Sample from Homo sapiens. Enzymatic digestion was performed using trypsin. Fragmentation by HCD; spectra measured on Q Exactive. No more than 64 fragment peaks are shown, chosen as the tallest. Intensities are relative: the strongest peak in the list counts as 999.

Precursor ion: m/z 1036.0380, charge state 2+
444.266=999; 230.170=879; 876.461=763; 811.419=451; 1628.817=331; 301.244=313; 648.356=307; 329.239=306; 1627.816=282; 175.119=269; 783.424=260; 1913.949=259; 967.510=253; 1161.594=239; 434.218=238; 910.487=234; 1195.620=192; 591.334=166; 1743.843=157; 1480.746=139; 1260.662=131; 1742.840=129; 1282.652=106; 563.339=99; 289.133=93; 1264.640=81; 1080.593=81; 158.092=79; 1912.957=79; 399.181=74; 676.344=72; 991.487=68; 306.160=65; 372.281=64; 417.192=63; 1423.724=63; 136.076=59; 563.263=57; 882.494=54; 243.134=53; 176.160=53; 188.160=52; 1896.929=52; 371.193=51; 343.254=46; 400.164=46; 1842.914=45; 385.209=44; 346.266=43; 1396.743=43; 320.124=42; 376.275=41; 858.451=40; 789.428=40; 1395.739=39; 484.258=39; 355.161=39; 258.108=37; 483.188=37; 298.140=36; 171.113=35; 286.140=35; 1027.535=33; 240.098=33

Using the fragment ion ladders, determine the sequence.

The precursor appears at m/z 1036.0380 with charge 2+; its neutral mass is 2070.061 Da.

The y ladder begins at 19.018 (water plus a proton) and is read from the C-terminus:
y1 175.119: +156.101 = R
y2 306.160: +131.041 = M
y3 434.218: +128.058 = Q
y4 563.263: +129.045 = E
y5 676.344: +113.081 = L/I
y6 789.428: +113.084 = L/I
y7 876.461: +87.033 = S
y8 991.487: +115.026 = D
y10 1161.594: +170.107 = perhaps A + V, or G + L/I (order unknown)
y11 1260.662: +99.068 = V
y12 1423.724: +163.062 = Y
y13 1480.746: +57.022 = G
y14 1627.816: +147.070 = F
y15 1742.840: +115.024 = D
The whole peptide (MH+) lies 328.23 above the last y ion, matching V with the terminal +229.16

b series, read from the N-terminus, starting from a proton (1.007):
b1 329.239: +328.232 = V with the terminal +229.16
b2 444.266: +115.027 = D
b3 591.334: +147.068 = F
b4 648.356: +57.022 = G
b5 811.419: +163.063 = Y
b6 910.487: +99.068 = V
b7 967.510: +57.023 = G
b8 1080.593: +113.083 = L/I
b9 1195.620: +115.027 = D
b10 1282.652: +87.032 = S
b11 1395.739: +113.087 = L/I

Result: (+229.16)-VDFGYVGIDSILEQMR, 2070.066 Da (calculated). Note that the steps do not separate L from I.

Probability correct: 0.99
Marked peaks: 136.076 is Imm-Y, 158.092 is y1-NH3, 171.113 is int(GI), 175.119 is y1, 230.170 is tag ion, 240.098 is int(EQ-H2O), 243.134 is int(LE), 258.108 is int(EQ), 286.140 is int(GID), 289.133 is y2-NH3, 301.244 is a1, 306.160 is y2, 320.124 is int(DFG), 329.239 is b1, 371.193 is int(LEQ), 385.209 is int(VGID), 417.192 is y3-NH3, 434.218 is y3, 444.266 is b2, 483.188 is int(DFGY), 563.263 is y4, 563.339 is a3, 591.334 is b3, 648.356 is b4, 676.344 is y5, 783.424 is a5, 789.428 is y6, 811.419 is b5, 858.451 is y7-H2O, 876.461 is y7, 882.494 is a6, 910.487 is b6, 967.510 is b7, 991.487 is y8, 1027.535 is precursor-NH3^2+, 1080.593 is b8, 1161.594 is y10, 1195.620 is b9, 1260.662 is y11, 1264.640 is b10-H2O, 1282.652 is b10, 1395.739 is b11, 1396.743 is b11 iso1, 1423.724 is y12, 1480.746 is y13, 1627.816 is y14, 1628.817 is y14 iso1, 1742.840 is y15, 1743.843 is y15 iso1